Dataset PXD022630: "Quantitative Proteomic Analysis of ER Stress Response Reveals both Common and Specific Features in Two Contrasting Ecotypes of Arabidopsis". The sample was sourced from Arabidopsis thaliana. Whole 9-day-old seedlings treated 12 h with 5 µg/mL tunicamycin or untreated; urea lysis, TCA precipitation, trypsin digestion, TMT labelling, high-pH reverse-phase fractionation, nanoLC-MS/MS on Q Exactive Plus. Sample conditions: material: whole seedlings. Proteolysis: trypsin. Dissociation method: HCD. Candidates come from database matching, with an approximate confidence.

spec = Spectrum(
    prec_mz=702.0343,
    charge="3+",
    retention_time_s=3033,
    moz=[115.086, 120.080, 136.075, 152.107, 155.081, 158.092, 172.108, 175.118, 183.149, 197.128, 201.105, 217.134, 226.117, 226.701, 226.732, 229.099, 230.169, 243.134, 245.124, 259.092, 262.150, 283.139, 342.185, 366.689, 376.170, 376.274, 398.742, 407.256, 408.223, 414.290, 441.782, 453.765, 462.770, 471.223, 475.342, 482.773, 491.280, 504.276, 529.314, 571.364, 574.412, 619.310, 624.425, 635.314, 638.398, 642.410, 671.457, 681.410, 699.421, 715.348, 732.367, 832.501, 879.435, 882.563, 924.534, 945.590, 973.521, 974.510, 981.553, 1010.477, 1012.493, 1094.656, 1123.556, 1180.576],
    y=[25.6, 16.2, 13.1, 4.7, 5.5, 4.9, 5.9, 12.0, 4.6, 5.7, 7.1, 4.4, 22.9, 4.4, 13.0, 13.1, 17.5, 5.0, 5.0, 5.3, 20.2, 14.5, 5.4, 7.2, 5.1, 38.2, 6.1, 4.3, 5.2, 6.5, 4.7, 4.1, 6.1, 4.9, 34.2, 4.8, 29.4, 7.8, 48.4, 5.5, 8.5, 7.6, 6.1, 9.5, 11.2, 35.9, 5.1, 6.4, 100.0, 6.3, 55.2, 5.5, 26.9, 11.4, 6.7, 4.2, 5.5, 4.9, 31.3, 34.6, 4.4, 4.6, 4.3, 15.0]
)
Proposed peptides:
1) (tmt)-ALDLGPQGIMFPMIESR, 90%
Mods: a TMT 6/10/11-plex tag on the N-terminus; Elemental formula: C91[13C]4H155N22[15N]O26S2; Precursor error: -11.8 ppm; Explained intensity: 60%; Cleavages seen: 12 of 16; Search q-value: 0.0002; Neutral mass: 2103.081 Da
Peaks accounted for: [(120.08, "imm(F)"), (155.08, "internal-GP"), (158.09, "y(1)-NH3"), (175.12, "y(1)"), (201.11, "internal-PM-CO"), (226.12, "internal-PQ"), (229.10, "internal-PM"), (230.17, "tag ion"), (243.13, "internal-IE"), (245.12, "y(2)-NH3"), (262.15, "y(2)"), (283.14, "internal-GPQ"), (342.19, "internal-PMI"), (366.69, "y(6)++"), (376.17, "internal-MFP"), (414.29, "b(2)"), (471.22, "internal-PMIE"), (504.28, "y(4)"), (529.31, "b(3)"), (635.31, "y(5)"), (681.41, "b(5)-H2O"), (699.42, "b(5)"), (715.35, "y(6)-NH3"), (732.37, "y(6)"), (879.44, "y(7)"), (924.53, "b(7)"), (981.55, "b(8)"), (1010.48, "y(8)"), (1123.56, "y(9)"), (1180.58, "y(10)")]